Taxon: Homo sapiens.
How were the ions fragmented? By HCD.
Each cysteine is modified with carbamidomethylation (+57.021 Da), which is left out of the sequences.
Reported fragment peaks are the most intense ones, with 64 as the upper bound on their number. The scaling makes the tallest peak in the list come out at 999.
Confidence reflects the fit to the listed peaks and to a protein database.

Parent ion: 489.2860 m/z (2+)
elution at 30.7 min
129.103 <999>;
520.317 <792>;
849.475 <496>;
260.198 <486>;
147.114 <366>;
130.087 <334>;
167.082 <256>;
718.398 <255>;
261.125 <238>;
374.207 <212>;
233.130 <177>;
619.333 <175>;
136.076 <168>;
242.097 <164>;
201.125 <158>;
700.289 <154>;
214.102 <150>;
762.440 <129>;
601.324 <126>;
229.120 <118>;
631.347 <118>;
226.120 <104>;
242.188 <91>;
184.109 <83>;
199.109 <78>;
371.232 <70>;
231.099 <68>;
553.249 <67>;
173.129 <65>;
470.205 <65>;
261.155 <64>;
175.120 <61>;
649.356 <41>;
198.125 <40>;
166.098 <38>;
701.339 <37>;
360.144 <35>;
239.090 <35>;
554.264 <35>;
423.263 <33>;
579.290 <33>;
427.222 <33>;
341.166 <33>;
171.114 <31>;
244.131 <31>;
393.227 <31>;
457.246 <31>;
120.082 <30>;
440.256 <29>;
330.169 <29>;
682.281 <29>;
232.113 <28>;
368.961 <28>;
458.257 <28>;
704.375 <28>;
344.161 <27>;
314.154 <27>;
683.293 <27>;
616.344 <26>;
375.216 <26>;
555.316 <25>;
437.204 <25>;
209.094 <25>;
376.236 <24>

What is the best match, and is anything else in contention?
KSIEPYLK [0.90]

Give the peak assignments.
129.103 y1-18; 520.317 y4; 849.475 y7; 260.198 y2; 147.114 y1; 130.087 y1-17; 261.125 int(PY); 374.207 int(PYL); 233.130 int(PY-28); 136.076 imm. Y; 201.125 int(SI); 762.440 y6; 631.347 y5-18; 242.188 y2-18; 199.109 b2-17; 173.129 int(SI-28); 649.356 y5; 198.125 b2-18; 423.263 y3; 427.222 int(SIEP); 440.256 b4-18; 330.169 int(SIE); 458.257 b4; 555.316 b5

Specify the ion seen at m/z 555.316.
The peak at m/z 555.316 is b5: the first 5 residues (KSIEP), charge 1+.

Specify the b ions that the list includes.
b4 and b5.

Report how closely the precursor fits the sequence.
Compared with the calculated m/z (489.2869), the error amounts to -1.9 ppm.

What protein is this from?
Succinate dehydrogenase [ubiquinone] iron-sulfur subunit, mitochondrial (SDHB, P21912), residues 151 to 158.